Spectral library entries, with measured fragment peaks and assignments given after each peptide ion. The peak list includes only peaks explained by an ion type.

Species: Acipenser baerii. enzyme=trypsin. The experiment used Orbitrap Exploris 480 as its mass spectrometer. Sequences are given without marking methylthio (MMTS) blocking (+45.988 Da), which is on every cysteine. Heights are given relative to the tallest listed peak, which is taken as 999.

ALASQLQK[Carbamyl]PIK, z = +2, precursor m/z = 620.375
101.071	144	Imm-Q
147.111	362	y1
157.133	999	a2
159.076	97	int(AS)
183.148	94	int(PI-CO)
185.128	876	b2
211.146	59	int(PI)
216.098	149	int(SQ)
256.165	149	b3
260.197	81	y2
269.123	59	int(ASQ-H2O)
272.162	21	int(LAS)
287.136	80	int(ASQ)
300.165	39	int(QK[Carbamyl])
325.189	32	b4-H2O
329.184	42	int(SQL)
343.198	67	b4
357.249	437	y3
400.219	68	int(LASQ)
413.251	41	int(LQK[Carbamyl])
528.347	138	y4
639.385	100	y5-NH3
656.411	205	y5
752.469	108	y6-NH3
769.493	331	y6
880.527	111	y7-NH3
897.544	114	y7
967.561	132	y8-NH3
984.584	319	y8
1038.601	166	y9-NH3
1055.624	302	y9
Confidence: 90%

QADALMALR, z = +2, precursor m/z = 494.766
104.053	49	Imm-M
159.076	46	int(AD-CO)
175.119	328	y1
183.075	135	b2-NH3
187.071	47	int(AD)
271.178	55	y2-NH3
288.205	107	y2
298.104	318	b3-NH3
359.241	384	y3
369.141	270	b4-NH3
473.255	52	y4-NH3
490.286	999	y4
603.365	666	y5
612.277	72	b6-H2O
674.398	568	y6
789.428	981	y7
860.465	386	y8
Confidence: 99%

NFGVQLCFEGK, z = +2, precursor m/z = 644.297
120.081	603	Imm-F
157.097	65	int(GV)
186.124	28	y2-H2O
204.133	229	y2
228.134	899	int(VQ)
234.124	999	a2
245.092	79	b2-NH3
262.121	556	b2
285.156	114	int(GVQ)
302.114	45	b3-NH3
315.165	78	y3-H2O
319.140	353	b3
333.177	100	y3
341.219	292	int(VQL)
418.213	31	b4
426.691	37	y7-H2O^2
480.246	202	y4
629.242	349	y5
742.327	361	y6
853.361	369	y7-NH3
870.386	432	y7
969.461	159	y8
1026.475	830	y9
Confidence: 99%

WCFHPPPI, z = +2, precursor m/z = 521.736
110.071	257	Imm-H
159.091	774	Imm-W
195.112	101	int(PP)
229.153	479	y2
308.090	50	a2
326.208	512	y3
336.084	35	b2
359.136	26	b5^2
423.261	999	y4
434.130	81	int(CFH)
856.384	71	y7
Confidence: 95%

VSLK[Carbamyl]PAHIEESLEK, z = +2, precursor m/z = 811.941
110.071	20	Imm-H
129.102	201	y1-H2O
147.112	60	y1
159.112	16	a2
173.128	10	int(SL-CO)
187.108	48	b2
201.124	17	int(SL)
258.144	35	y2-H2O
276.155	34	y2
282.181	103	b3-H2O
285.191	27	int(LK[Carbamyl])
300.190	19	b3
306.156	18	int(PAH)
372.224	21	int(SLK[Carbamyl])
419.241	14	int(PAHI)
454.267	15	b4-NH3
471.291	27	b4
476.272	37	y4
548.283	23	int(PAHIE)
605.313	25	y5
677.325	53	int(PAHIEE)
734.354	65	y6
847.437	69	y7
984.503	86	y8
1055.538	48	y9
1134.580	58	y10-H2O
1152.589	999	y10
1306.672	60	y11-NH3
1323.688	50	y11
1436.771	16	y12
1506.777	25	y13-NH3
1523.799	30	y13
Confidence: 90%